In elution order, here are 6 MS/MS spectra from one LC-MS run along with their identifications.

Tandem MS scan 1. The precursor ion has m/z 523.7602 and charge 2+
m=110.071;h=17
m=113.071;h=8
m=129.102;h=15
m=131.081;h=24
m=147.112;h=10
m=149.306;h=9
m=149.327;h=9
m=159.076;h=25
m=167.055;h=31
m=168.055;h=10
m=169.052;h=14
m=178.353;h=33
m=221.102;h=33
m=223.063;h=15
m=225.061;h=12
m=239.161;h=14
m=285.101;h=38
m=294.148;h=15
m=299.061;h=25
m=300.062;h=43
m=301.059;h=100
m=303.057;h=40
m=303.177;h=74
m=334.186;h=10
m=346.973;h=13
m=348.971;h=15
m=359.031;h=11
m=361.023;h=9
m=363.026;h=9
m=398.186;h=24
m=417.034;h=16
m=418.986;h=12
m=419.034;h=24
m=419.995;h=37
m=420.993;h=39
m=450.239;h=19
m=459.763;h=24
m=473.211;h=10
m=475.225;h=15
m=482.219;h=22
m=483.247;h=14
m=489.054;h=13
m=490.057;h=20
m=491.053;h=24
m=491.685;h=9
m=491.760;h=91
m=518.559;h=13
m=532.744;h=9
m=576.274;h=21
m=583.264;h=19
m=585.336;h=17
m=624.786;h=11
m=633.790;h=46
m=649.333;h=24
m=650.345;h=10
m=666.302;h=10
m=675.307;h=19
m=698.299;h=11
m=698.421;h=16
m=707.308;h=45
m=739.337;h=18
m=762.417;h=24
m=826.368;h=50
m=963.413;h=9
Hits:
#1 M[Oxidation]HIAQGVM[Oxidation]K (prob. 0.90)
PTMs: oxidation on M1 and oxidation on M8 | Backbone bonds with an ion: 5 of 8
Ion assignments:
m=110.071;h=17 immonium H
m=113.071;h=8 unassigned
m=129.102;h=15 y1-H2O
m=131.081;h=24 unassigned
m=147.112;h=10 y1
m=149.306;h=9 unassigned
m=149.327;h=9 unassigned
m=159.076;h=25 unassigned
m=167.055;h=31 unassigned
m=168.055;h=10 unassigned
m=169.052;h=14 unassigned
m=178.353;h=33 unassigned
m=221.102;h=33 b2-CH4SO
m=223.063;h=15 unassigned
m=225.061;h=12 unassigned
m=239.161;h=14 unassigned
m=285.101;h=38 b2
m=294.148;h=15 y2
m=299.061;h=25 unassigned
m=300.062;h=43 unassigned
m=301.059;h=100 unassigned
m=303.057;h=40 unassigned
m=303.177;h=74 unassigned
m=334.186;h=10 b3-CH4SO
m=346.973;h=13 unassigned
m=348.971;h=15 unassigned
m=359.031;h=11 unassigned
m=361.023;h=9 unassigned
m=363.026;h=9 unassigned
m=398.186;h=24 b3
m=417.034;h=16 unassigned
m=418.986;h=12 unassigned
m=419.034;h=24 unassigned
m=419.995;h=37 unassigned
m=420.993;h=39 unassigned
m=450.239;h=19 y4
m=459.763;h=24 unassigned
m=473.211;h=10 unassigned
m=475.225;h=15 unassigned
m=482.219;h=22 unassigned
m=483.247;h=14 unassigned
m=489.054;h=13 unassigned
m=490.057;h=20 unassigned
m=491.053;h=24 unassigned
m=491.685;h=9 unassigned
m=491.760;h=91 parent-CH4SO++
m=518.559;h=13 unassigned
m=532.744;h=9 unassigned
m=576.274;h=21 unassigned
m=583.264;h=19 unassigned
m=585.336;h=17 y6-CH4SO
m=624.786;h=11 unassigned
m=633.790;h=46 unassigned
m=649.333;h=24 y6
m=650.345;h=10 unassigned
m=666.302;h=10 unassigned
m=675.307;h=19 unassigned
m=698.299;h=11 unassigned
m=698.421;h=16 y7-CH4SO
m=707.308;h=45 unassigned
m=739.337;h=18 unassigned
m=762.417;h=24 y7
m=826.368;h=50 unassigned
m=963.413;h=9 unassigned
Another precursor seems to contribute: GTM[Oxidation]TTTHSYTGDQR (3+), giving b2 159.076, y2 303.177, y4 475.225, y5 576.274, y6 739.337, y7 826.368

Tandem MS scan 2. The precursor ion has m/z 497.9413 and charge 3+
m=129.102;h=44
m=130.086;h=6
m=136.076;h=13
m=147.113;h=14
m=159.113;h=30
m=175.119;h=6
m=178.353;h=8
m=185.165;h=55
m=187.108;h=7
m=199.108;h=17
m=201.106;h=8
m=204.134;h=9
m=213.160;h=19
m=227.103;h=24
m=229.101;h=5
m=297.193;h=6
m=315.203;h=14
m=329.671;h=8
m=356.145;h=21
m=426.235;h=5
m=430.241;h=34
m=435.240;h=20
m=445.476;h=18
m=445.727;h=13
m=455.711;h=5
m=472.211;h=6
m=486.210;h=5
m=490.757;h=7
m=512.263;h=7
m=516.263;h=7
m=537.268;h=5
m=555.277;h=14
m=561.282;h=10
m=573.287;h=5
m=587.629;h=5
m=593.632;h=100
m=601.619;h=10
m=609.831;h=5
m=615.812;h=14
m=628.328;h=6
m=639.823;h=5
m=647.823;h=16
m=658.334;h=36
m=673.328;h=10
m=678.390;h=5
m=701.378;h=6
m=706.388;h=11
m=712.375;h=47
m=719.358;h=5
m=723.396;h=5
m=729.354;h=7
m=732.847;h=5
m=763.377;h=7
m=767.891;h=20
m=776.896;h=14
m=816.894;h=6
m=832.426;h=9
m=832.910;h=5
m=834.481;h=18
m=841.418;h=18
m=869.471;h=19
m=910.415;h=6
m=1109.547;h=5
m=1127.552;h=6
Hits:
#1 YRVVSTKPMPGTR (prob. 0.90)
PTMs: none | Backbone bonds with an ion: 5 of 12
Ion assignments:
m=129.102;h=44 unassigned
m=130.086;h=6 unassigned
m=136.076;h=13 immonium Y
m=147.113;h=14 unassigned
m=159.113;h=30 unassigned
m=175.119;h=6 y1
m=178.353;h=8 unassigned
m=185.165;h=55 unassigned
m=187.108;h=7 unassigned
m=199.108;h=17 unassigned
m=201.106;h=8 unassigned
m=204.134;h=9 unassigned
m=213.160;h=19 unassigned
m=227.103;h=24 unassigned
m=229.101;h=5 unassigned
m=297.193;h=6 unassigned
m=315.203;h=14 unassigned
m=329.671;h=8 y6++
m=356.145;h=21 unassigned
m=426.235;h=5 unassigned
m=430.241;h=34 y4
m=435.240;h=20 y8-H2O++
m=445.476;h=18 unassigned
m=445.727;h=13 unassigned
m=455.711;h=5 unassigned
m=472.211;h=6 unassigned
m=486.210;h=5 unassigned
m=490.757;h=7 unassigned
m=512.263;h=7 unassigned
m=516.263;h=7 unassigned
m=537.268;h=5 unassigned
m=555.277;h=14 unassigned
m=561.282;h=10 y5
m=573.287;h=5 unassigned
m=587.629;h=5 unassigned
m=593.632;h=100 unassigned
m=601.619;h=10 unassigned
m=609.831;h=5 unassigned
m=615.812;h=14 unassigned
m=628.328;h=6 unassigned
m=639.823;h=5 unassigned
m=647.823;h=16 unassigned
m=658.334;h=36 y6
m=673.328;h=10 unassigned
m=678.390;h=5 a6
m=701.378;h=6 unassigned
m=706.388;h=11 b6
m=712.375;h=47 unassigned
m=719.358;h=5 unassigned
m=723.396;h=5 unassigned
m=729.354;h=7 unassigned
m=732.847;h=5 unassigned
m=763.377;h=7 unassigned
m=767.891;h=20 unassigned
m=776.896;h=14 unassigned
m=816.894;h=6 unassigned
m=832.426;h=9 unassigned
m=832.910;h=5 unassigned
m=834.481;h=18 b7
m=841.418;h=18 unassigned
m=869.471;h=19 y8-H2O
m=910.415;h=6 unassigned
m=1109.547;h=5 unassigned
m=1127.552;h=6 unassigned

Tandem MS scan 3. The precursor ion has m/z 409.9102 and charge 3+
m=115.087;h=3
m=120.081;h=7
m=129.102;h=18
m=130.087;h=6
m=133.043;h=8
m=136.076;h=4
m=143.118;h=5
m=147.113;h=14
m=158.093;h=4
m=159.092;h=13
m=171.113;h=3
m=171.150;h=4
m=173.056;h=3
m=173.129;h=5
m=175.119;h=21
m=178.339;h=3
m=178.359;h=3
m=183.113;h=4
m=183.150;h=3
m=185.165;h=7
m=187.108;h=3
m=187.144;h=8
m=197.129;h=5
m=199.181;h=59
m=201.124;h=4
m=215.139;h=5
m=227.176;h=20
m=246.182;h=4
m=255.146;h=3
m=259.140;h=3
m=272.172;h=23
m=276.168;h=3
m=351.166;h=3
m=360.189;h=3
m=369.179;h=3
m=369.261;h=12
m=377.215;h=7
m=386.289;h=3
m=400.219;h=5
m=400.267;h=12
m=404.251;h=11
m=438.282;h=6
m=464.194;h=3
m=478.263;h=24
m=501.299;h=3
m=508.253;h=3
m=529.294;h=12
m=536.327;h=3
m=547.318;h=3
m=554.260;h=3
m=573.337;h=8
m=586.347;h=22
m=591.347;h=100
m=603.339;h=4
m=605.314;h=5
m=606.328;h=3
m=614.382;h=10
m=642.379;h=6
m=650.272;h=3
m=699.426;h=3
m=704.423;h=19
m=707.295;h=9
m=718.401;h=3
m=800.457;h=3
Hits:
#1 RVIC[Carbamidomethyl]IWKPR (prob. 0.99)
PTMs: carbamidomethylation on C4 | Backbone bonds with an ion: 6 of 8
Ion assignments:
m=115.087;h=3 unassigned
m=120.081;h=7 b2-NH3++
m=129.102;h=18 unassigned
m=130.087;h=6 unassigned
m=133.043;h=8 immonium C(cam)
m=136.076;h=4 unassigned
m=143.118;h=5 unassigned
m=147.113;h=14 unassigned
m=158.093;h=4 y1-NH3
m=159.092;h=13 immonium W
m=171.113;h=3 unassigned
m=171.150;h=4 unassigned
m=173.056;h=3 unassigned
m=173.129;h=5 unassigned
m=175.119;h=21 y1
m=178.339;h=3 unassigned
m=178.359;h=3 unassigned
m=183.113;h=4 unassigned
m=183.150;h=3 unassigned
m=185.165;h=7 unassigned
m=187.108;h=3 unassigned
m=187.144;h=8 unassigned
m=197.129;h=5 unassigned
m=199.181;h=59 unassigned
m=201.124;h=4 unassigned
m=215.139;h=5 unassigned
m=227.176;h=20 unassigned
m=246.182;h=4 unassigned
m=255.146;h=3 y2-NH3
m=259.140;h=3 unassigned
m=272.172;h=23 y2
m=276.168;h=3 unassigned
m=351.166;h=3 unassigned
m=360.189;h=3 unassigned
m=369.179;h=3 unassigned
m=369.261;h=12 b3
m=377.215;h=7 unassigned
m=386.289;h=3 unassigned
m=400.219;h=5 unassigned
m=400.267;h=12 y3
m=404.251;h=11 unassigned
m=438.282;h=6 unassigned
m=464.194;h=3 unassigned
m=478.263;h=24 y7-NH3++
m=501.299;h=3 a4
m=508.253;h=3 unassigned
m=529.294;h=12 b4
m=536.327;h=3 unassigned
m=547.318;h=3 unassigned
m=554.260;h=3 unassigned
m=573.337;h=8 unassigned
m=586.347;h=22 y4
m=591.347;h=100 unassigned
m=603.339;h=4 unassigned
m=605.314;h=5 unassigned
m=606.328;h=3 unassigned
m=614.382;h=10 a5
m=642.379;h=6 b5
m=650.272;h=3 unassigned
m=699.426;h=3 y5
m=704.423;h=19 unassigned
m=707.295;h=9 unassigned
m=718.401;h=3 unassigned
m=800.457;h=3 unassigned

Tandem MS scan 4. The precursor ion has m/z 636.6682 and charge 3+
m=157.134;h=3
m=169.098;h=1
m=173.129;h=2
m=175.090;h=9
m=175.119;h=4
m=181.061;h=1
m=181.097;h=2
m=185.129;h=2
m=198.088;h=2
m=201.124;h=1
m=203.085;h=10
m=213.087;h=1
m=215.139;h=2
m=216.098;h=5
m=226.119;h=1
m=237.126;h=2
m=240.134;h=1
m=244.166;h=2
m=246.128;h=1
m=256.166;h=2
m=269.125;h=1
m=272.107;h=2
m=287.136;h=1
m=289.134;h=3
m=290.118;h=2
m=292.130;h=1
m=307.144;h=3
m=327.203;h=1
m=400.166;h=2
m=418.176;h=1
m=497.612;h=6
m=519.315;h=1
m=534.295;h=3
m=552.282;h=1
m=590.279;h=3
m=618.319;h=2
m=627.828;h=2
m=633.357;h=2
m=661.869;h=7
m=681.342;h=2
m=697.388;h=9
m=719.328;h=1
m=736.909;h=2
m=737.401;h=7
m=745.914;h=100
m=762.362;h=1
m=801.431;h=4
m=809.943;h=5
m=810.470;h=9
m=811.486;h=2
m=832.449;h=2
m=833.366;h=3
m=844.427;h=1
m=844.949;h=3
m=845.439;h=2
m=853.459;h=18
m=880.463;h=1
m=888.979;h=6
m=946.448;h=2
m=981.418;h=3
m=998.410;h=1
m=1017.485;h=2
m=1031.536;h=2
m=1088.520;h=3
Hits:
#1 MASQPAGNNARPPTVQIR (prob. 0.99)
PTMs: none | Backbone bonds with an ion: 9 of 17
Ion assignments:
m=157.134;h=3 unassigned
m=169.098;h=1 int PA
m=173.129;h=2 int TV-CO
m=175.090;h=9 a2
m=175.119;h=4 y1
m=181.061;h=1 unassigned
m=181.097;h=2 unassigned
m=185.129;h=2 unassigned
m=198.088;h=2 int SQ-H2O
m=201.124;h=1 int TV
m=203.085;h=10 b2
m=213.087;h=1 unassigned
m=215.139;h=2 unassigned
m=216.098;h=5 int SQ
m=226.119;h=1 int QP
m=237.126;h=2 unassigned
m=240.134;h=1 unassigned
m=244.166;h=2 unassigned
m=246.128;h=1 unassigned
m=256.166;h=2 unassigned
m=269.125;h=1 int ASQ-H2O
m=272.107;h=2 b3-H2O
m=287.136;h=1 int ASQ
m=289.134;h=3 unassigned
m=290.118;h=2 b3
m=292.130;h=1 unassigned
m=307.144;h=3 unassigned
m=327.203;h=1 unassigned
m=400.166;h=2 b4-H2O
m=418.176;h=1 b4
m=497.612;h=6 unassigned
m=519.315;h=1 y9++
m=534.295;h=3 unassigned
m=552.282;h=1 unassigned
m=590.279;h=3 unassigned
m=618.319;h=2 unassigned
m=627.828;h=2 unassigned
m=633.357;h=2 y11++
m=661.869;h=7 y12++
m=681.342;h=2 unassigned
m=697.388;h=9 y13++
m=719.328;h=1 unassigned
m=736.909;h=2 y14-H2O++
m=737.401;h=7 y14-NH3++
m=745.914;h=100 y14++
m=762.362;h=1 unassigned
m=801.431;h=4 y15-NH3++
m=809.943;h=5 y15++
m=810.470;h=9 unassigned
m=811.486;h=2 unassigned
m=832.449;h=2 unassigned
m=833.366;h=3 unassigned
m=844.427;h=1 unassigned
m=844.949;h=3 y16-NH3++
m=845.439;h=2 unassigned
m=853.459;h=18 y16++
m=880.463;h=1 y17-NH3++
m=888.979;h=6 y17++
m=946.448;h=2 unassigned
m=981.418;h=3 unassigned
m=998.410;h=1 unassigned
m=1017.485;h=2 unassigned
m=1031.536;h=2 unassigned
m=1088.520;h=3 unassigned

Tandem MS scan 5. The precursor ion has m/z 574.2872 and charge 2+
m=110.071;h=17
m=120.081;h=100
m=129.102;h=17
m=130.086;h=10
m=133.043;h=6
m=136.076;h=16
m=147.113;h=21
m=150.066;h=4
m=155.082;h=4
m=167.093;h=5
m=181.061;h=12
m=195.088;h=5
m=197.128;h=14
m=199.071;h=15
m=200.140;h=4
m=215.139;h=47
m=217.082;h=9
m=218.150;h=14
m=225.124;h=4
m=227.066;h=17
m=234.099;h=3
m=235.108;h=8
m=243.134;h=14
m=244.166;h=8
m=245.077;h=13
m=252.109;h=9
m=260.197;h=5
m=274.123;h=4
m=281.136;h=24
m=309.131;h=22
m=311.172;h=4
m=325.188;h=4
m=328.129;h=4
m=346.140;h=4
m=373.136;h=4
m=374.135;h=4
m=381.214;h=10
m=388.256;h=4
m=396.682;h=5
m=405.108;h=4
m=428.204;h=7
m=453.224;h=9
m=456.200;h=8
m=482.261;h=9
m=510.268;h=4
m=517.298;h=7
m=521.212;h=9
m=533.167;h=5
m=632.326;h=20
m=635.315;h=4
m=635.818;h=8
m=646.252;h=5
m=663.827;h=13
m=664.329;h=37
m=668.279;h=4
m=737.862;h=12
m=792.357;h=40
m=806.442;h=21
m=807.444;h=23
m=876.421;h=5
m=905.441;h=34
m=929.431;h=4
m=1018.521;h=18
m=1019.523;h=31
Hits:
#1 EILC[Carbamidomethyl]DEQLK (prob. 0.99)
PTMs: carbamidomethylation on C4 | Backbone bonds with an ion: 8 of 8
Ion assignments:
m=110.071;h=17 unassigned
m=120.081;h=100 unassigned
m=129.102;h=17 y1-H2O
m=130.086;h=10 y1-NH3
m=133.043;h=6 immonium C(cam)
m=136.076;h=16 unassigned
m=147.113;h=21 y1
m=150.066;h=4 unassigned
m=155.082;h=4 unassigned
m=167.093;h=5 unassigned
m=181.061;h=12 unassigned
m=195.088;h=5 unassigned
m=197.128;h=14 unassigned
m=199.071;h=15 unassigned
m=200.140;h=4 unassigned
m=215.139;h=47 a2
m=217.082;h=9 unassigned
m=218.150;h=14 unassigned
m=225.124;h=4 b2-H2O
m=227.066;h=17 unassigned
m=234.099;h=3 unassigned
m=235.108;h=8 unassigned
m=243.134;h=14 b2
m=244.166;h=8 unassigned
m=245.077;h=13 unassigned
m=252.109;h=9 unassigned
m=260.197;h=5 y2
m=274.123;h=4 unassigned
m=281.136;h=24 unassigned
m=309.131;h=22 unassigned
m=311.172;h=4 unassigned
m=325.188;h=4 unassigned
m=328.129;h=4 unassigned
m=346.140;h=4 unassigned
m=373.136;h=4 int DEQ
m=374.135;h=4 unassigned
m=381.214;h=10 unassigned
m=388.256;h=4 y3
m=396.682;h=5 y6++
m=405.108;h=4 int C[Carbamidomethyl]DE
m=428.204;h=7 unassigned
m=453.224;h=9 y7++
m=456.200;h=8 unassigned
m=482.261;h=9 unassigned
m=510.268;h=4 unassigned
m=517.298;h=7 y4
m=521.212;h=9 unassigned
m=533.167;h=5 int C[Carbamidomethyl]DEQ
m=632.326;h=20 y5
m=635.315;h=4 unassigned
m=635.818;h=8 unassigned
m=646.252;h=5 unassigned
m=663.827;h=13 unassigned
m=664.329;h=37 unassigned
m=668.279;h=4 unassigned
m=737.862;h=12 unassigned
m=792.357;h=40 y6
m=806.442;h=21 unassigned
m=807.444;h=23 unassigned
m=876.421;h=5 unassigned
m=905.441;h=34 y7
m=929.431;h=4 unassigned
m=1018.521;h=18 y8
m=1019.523;h=31 unassigned

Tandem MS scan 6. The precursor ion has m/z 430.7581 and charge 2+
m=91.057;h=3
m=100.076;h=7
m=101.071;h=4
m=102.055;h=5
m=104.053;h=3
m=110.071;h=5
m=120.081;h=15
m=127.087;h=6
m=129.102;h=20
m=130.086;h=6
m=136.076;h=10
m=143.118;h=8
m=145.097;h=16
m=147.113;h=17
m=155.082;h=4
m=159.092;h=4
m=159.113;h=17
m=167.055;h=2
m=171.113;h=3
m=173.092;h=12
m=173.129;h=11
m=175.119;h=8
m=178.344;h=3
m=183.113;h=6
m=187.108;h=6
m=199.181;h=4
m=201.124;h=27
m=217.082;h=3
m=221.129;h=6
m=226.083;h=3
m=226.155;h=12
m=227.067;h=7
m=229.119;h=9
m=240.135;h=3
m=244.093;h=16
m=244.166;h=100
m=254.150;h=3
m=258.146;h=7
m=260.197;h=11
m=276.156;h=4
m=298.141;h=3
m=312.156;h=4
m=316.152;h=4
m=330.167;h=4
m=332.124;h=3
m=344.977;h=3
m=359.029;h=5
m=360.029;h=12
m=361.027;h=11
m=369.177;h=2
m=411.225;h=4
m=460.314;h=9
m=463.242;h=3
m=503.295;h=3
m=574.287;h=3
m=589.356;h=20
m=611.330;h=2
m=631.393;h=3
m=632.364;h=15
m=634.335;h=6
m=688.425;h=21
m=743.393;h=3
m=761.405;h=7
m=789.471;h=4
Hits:
#1 ATVESILK (prob. 0.99)
PTMs: none | Backbone bonds with an ion: 6 of 7
Ion assignments:
m=91.057;h=3 unassigned
m=100.076;h=7 unassigned
m=101.071;h=4 unassigned
m=102.055;h=5 immonium E
m=104.053;h=3 unassigned
m=110.071;h=5 unassigned
m=120.081;h=15 unassigned
m=127.087;h=6 unassigned
m=129.102;h=20 y1-H2O
m=130.086;h=6 y1-NH3
m=136.076;h=10 unassigned
m=143.118;h=8 unassigned
m=145.097;h=16 a2
m=147.113;h=17 y1
m=155.082;h=4 b2-H2O
m=159.092;h=4 unassigned
m=159.113;h=17 unassigned
m=167.055;h=2 unassigned
m=171.113;h=3 unassigned
m=173.092;h=12 b2
m=173.129;h=11 unassigned
m=175.119;h=8 unassigned
m=178.344;h=3 unassigned
m=183.113;h=6 unassigned
m=187.108;h=6 unassigned
m=199.181;h=4 unassigned
m=201.124;h=27 unassigned
m=217.082;h=3 unassigned
m=221.129;h=6 unassigned
m=226.083;h=3 unassigned
m=226.155;h=12 unassigned
m=227.067;h=7 unassigned
m=229.119;h=9 unassigned
m=240.135;h=3 unassigned
m=244.093;h=16 unassigned
m=244.166;h=100 a3
m=254.150;h=3 b3-H2O
m=258.146;h=7 unassigned
m=260.197;h=11 y2
m=276.156;h=4 unassigned
m=298.141;h=3 int VES-H2O
m=312.156;h=4 int TVE-H2O
m=316.152;h=4 int VES
m=330.167;h=4 int TVE
m=332.124;h=3 unassigned
m=344.977;h=3 unassigned
m=359.029;h=5 unassigned
m=360.029;h=12 unassigned
m=361.027;h=11 unassigned
m=369.177;h=2 unassigned
m=411.225;h=4 unassigned
m=460.314;h=9 y4
m=463.242;h=3 unassigned
m=503.295;h=3 unassigned
m=574.287;h=3 unassigned
m=589.356;h=20 y5
m=611.330;h=2 unassigned
m=631.393;h=3 unassigned
m=632.364;h=15 unassigned
m=634.335;h=6 unassigned
m=688.425;h=21 y6
m=743.393;h=3 unassigned
m=761.405;h=7 unassigned
m=789.471;h=4 y7

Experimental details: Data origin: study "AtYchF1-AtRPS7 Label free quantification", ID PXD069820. The biological source of the sample is Arabidopsis thaliana. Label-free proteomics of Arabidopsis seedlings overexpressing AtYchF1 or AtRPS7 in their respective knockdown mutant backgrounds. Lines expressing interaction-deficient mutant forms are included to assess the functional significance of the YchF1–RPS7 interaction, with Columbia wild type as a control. Recorded for this sample: material: whole seedlings; time: 11 days old. Proteolytic enzyme: trypsin. Fragmentation by HCD; spectra measured on Orbitrap Fusion Lumos.